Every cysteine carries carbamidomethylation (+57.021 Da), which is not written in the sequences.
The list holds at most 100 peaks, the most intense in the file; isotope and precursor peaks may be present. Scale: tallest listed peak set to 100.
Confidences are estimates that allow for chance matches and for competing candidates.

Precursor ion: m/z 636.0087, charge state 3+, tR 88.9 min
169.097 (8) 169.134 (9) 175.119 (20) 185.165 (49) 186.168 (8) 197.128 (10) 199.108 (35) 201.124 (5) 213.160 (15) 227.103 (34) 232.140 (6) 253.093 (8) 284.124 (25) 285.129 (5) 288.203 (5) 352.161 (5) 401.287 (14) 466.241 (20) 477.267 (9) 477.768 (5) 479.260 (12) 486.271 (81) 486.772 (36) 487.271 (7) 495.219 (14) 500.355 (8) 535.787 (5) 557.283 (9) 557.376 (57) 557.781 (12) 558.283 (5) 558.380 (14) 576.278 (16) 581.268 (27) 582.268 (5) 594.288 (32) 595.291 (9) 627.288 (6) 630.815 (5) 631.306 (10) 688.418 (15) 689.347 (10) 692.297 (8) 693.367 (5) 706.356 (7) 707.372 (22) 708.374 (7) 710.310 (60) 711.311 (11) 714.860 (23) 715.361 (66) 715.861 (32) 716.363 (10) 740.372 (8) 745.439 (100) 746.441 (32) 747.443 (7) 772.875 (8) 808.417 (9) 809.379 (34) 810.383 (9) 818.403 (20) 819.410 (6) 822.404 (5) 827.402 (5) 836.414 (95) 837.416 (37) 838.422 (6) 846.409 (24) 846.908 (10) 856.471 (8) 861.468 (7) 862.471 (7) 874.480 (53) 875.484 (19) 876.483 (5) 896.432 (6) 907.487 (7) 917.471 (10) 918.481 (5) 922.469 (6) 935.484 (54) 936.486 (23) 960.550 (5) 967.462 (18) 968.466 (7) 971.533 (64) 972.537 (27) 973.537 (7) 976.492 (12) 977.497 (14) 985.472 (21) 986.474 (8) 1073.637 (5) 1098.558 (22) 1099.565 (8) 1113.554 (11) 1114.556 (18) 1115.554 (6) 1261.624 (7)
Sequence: EIVHDLEVPEGMGVILR
Estimated confidence: confident, 99%
Modifications: none | Formula: C84H140N22O26S | Theoretical neutral mass: 1905.0030 Da | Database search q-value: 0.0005 | Neutral mass: 1905.004 Da | Order taken from the database: E1-H4
Fragment annotation: 175.119 y1 +R, 288.203 y2 +L, 401.287 y3 +I, 500.355 y4 +V, 557.376 y5 +G, 688.418 y6 +M, 745.439 y7 +G, 874.480 y8 +E, 971.533 y9 +P, 486.271 y9 2+, 479.260 b4, 594.288 b5 +D, 707.372 b6 +L, 836.414 b7 +E, 935.484 b8 +V, 856.471 y8-H2O, 477.267 y9-H2O 2+, 576.278 b5-H2O, 818.403 b7-H2O, 917.471 b8-H2O, 808.417 a7, 907.487 a8, 169.134 internal VP-CO, 185.165 internal IV-CO, 197.128 internal VP, 199.108 internal PE-CO, 213.160 internal IV, 227.103 internal PE, 253.093 internal HD, 284.124 internal PEG, 352.161 internal VHD, 495.219 internal HDLE, 186.168 internal IV-CO iso1, 285.129 internal PEG iso1, 477.768 y9-H2O 2+ iso1, 486.772 y9 2+ iso1, 487.271 y9 2+ iso2, 558.380 y5 iso1, 595.291 b5 iso1, 708.374 b6 iso1, 746.441 y7 iso1, 747.443 y7 iso2, 819.410 b7-H2O iso1, 837.416 b7 iso1, 838.422 b7 iso2, 875.484 y8 iso1, 876.483 y8 iso2, 918.481 b8-H2O iso1, 936.486 b8 iso1, 972.537 y9 iso1, 973.537 y9 iso2

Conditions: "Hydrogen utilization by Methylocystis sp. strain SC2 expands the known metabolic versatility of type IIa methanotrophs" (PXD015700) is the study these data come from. Sample origin: Methylocystis hydrogenophila. Experimental condition: strain: SC2; material: cells. The proteins had been digested by trypsin. Instrument used: Q Exactive.